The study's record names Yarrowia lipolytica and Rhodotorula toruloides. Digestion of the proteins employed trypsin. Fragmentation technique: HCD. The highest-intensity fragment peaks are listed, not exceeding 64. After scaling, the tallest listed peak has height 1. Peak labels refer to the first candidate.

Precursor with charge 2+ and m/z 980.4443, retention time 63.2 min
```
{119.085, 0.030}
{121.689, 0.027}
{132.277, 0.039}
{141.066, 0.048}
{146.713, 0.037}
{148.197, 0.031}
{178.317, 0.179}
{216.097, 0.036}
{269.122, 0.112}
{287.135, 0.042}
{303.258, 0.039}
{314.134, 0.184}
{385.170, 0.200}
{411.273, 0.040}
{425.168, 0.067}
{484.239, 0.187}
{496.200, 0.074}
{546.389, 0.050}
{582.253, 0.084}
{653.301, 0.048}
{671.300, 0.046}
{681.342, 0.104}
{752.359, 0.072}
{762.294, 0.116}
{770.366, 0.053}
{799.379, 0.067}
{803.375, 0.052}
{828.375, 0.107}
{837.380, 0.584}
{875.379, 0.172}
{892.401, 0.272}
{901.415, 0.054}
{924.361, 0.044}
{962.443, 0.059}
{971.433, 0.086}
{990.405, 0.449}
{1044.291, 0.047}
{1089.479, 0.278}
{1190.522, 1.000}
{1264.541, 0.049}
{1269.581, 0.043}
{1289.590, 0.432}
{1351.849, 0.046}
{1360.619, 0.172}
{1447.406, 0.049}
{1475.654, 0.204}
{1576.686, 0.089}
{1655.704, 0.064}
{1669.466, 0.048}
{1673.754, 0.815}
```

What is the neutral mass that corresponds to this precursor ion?
1958.874 Da, the result of (m/z minus 1.00728) times 2.

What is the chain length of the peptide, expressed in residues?
Its length is 17 residues.

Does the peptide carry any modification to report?
Yes, namely N-ethylmaleimide on C13.

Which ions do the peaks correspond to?
y5 at 762.294, y6 at 875.379, y7 at 990.405, y8 at 1089.479, y9 at 1190.522, y10 at 1289.590, y11 at 1360.619, y12 at 1475.654, y14 at 1673.754, y14^2 at 837.380, y15^2 at 901.415, b3 at 287.135, b7 at 671.300, b8 at 770.366, y14-H2O^2 at 828.375, y15-H2O^2 at 892.401, b2-H2O at 141.066, b3-H2O at 269.122, b6-H2O at 582.253, b8-H2O at 752.359, precursor-H2O^2 at 971.433, int. SQ at 216.097, int. PTD at 314.134, int. PTDA at 385.170, int. PTDAV at 484.239

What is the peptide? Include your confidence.
ASQPTDAVTVDLC(nem)EEEK
Est. probability: 0.99
Could also be: none

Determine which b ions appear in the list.
b3, b7 and b8.

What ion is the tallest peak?
Peak at m/z 1190.522, assigned y9: the last 9 residues (TVDLCEEEK), charge 1+.

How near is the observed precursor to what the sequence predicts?
That is an error of -2.0 ppm, since the calculated m/z is 980.4462.

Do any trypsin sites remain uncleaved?
The peptide contains none.